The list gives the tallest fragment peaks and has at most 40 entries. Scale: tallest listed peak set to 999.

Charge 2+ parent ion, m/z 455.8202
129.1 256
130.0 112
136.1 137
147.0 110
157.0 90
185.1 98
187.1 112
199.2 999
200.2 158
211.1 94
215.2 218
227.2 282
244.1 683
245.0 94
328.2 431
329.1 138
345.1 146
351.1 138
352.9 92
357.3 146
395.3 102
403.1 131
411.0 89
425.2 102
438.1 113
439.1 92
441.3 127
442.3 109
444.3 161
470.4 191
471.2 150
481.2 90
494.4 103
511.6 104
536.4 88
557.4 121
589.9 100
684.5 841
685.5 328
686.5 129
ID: LITLLLPK (prob. 0.99)
Monoisotopic mass: 909.6263 Da
Error: -0.5 ppm
Share of listed intensity explained: 57%
Bond coverage: 6 of 7
Measured neutral mass: 909.626 Da
Order not fixed by the main ion series: none
Annotation: 199.2 (a2) | 684.5 (y6) | 244.1 (y2) | 328.2 (b3) | 685.5 (y6 M+1) | 227.2 (b2) | 129.1 (y1-H2O) | 470.4 (y4) | 357.3 (y3) | 441.3 (b4) | 147.0 (y1) | 536.4 (b5-H2O)

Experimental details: Protease: trypsin. The measurements used Orbitrap Fusion as the mass spectrometer and HCD for fragmentation. Fragment tolerance: 0.5 m/z.